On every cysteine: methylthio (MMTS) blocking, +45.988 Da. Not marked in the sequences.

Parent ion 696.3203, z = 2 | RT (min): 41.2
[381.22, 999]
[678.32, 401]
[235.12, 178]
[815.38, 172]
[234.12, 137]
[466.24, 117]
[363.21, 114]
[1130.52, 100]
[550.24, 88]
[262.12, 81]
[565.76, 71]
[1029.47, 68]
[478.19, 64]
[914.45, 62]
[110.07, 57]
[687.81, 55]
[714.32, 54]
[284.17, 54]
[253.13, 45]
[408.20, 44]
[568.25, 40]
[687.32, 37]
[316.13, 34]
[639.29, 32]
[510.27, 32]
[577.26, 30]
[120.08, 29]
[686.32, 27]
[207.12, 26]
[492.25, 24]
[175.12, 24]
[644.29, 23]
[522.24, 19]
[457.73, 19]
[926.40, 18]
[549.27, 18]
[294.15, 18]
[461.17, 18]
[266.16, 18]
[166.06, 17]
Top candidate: NFTDVHPDYGAR (99%)
Modified residues: none
Chemical formula: C61H86N18O20
Error: -0.4 ppm
Matched intensity: 56%
Measured neutral mass: 1390.626 Da
Residues the ladder does not order: P7-D8, Y9-A11
Interpreted peaks:
678.32	y6
235.12	int(HP)
815.38	y7
234.12	a2
466.24	y4
1130.52	y10
262.12	b2
565.76	y10++
1029.47	y9
478.19	b4
914.45	y8
110.07	imm H
687.81	parent-NH3++
714.32	b6
408.20	y7++
687.32	parent-H2O++
639.29	y11++
577.26	b5
120.08	imm F
686.32	a6
207.12	int(HP-CO)
175.12	y1
457.73	y8++
926.40	b8
549.27	a5
461.17	b4-NH3

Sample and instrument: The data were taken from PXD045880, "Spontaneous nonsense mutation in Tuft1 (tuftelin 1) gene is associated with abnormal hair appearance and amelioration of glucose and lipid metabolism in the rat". Sample origin: Rattus norvegicus. The sample: strain: BXH6 recombinant inbred; material: liver; genotype: Tuft1 nonsense mutant. The digest was prepared with trypsin. Instrument = Orbitrap Exploris 480; fragmentation = HCD.